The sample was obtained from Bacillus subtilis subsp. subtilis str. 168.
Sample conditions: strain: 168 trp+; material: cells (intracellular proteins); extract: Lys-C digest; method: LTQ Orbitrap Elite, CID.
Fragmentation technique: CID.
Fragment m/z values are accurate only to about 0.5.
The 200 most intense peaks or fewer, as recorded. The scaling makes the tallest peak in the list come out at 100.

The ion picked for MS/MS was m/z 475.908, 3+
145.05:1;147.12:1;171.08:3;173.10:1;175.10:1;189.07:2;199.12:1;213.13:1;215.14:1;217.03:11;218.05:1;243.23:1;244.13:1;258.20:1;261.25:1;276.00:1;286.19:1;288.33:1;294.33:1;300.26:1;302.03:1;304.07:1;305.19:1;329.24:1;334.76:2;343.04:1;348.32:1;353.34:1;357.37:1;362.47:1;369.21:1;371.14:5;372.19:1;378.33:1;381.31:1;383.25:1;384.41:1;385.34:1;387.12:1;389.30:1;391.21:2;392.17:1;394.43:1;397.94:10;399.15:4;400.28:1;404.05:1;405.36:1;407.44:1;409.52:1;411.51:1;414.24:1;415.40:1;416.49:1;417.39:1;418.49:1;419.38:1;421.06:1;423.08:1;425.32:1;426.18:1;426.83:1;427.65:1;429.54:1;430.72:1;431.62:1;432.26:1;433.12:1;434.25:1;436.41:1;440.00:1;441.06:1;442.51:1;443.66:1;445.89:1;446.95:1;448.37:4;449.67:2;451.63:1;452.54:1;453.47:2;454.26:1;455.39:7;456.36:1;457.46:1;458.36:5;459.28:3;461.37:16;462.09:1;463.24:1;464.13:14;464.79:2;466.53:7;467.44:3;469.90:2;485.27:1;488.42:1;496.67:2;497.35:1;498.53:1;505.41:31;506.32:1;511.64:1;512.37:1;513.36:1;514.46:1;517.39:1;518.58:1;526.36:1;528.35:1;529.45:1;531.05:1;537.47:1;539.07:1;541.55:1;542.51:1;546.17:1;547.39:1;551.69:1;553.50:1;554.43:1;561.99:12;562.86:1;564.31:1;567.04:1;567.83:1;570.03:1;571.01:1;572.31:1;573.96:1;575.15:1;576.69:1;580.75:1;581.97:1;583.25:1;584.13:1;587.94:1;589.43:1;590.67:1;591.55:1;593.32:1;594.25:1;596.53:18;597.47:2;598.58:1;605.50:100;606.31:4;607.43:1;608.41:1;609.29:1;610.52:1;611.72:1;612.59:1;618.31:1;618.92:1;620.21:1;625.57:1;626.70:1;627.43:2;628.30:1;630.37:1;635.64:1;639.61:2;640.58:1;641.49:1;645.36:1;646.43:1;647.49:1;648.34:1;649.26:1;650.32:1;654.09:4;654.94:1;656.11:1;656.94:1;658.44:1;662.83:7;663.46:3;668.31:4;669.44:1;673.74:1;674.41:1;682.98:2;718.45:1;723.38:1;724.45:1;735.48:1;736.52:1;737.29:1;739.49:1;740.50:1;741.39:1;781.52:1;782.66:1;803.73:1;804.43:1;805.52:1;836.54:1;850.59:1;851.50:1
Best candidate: TDSINNLNEHLR (prob. 99%)
Chemical formula: C58H96N20O22; Share of listed intensity explained: 50%; Bond coverage: 7 of 11; Source protein: Small ribosomal subunit protein uS15 (rpsO, P21473); Location: 33-44; Taxon: Bacillus subtilis; Peptide ends: one end was not made by the enzyme; Stretches of unproven order: N8-R12
Assigned peaks: 605.50 y10++, 505.41 y8++, 596.53 y10-H2O++, 561.99 y9++, 217.03 b2+, 397.94 y10-H2O+++, 662.83 y11++, 448.37 y7++, 668.31 y5+, 391.21 y6++, 669.44 y5+ iso1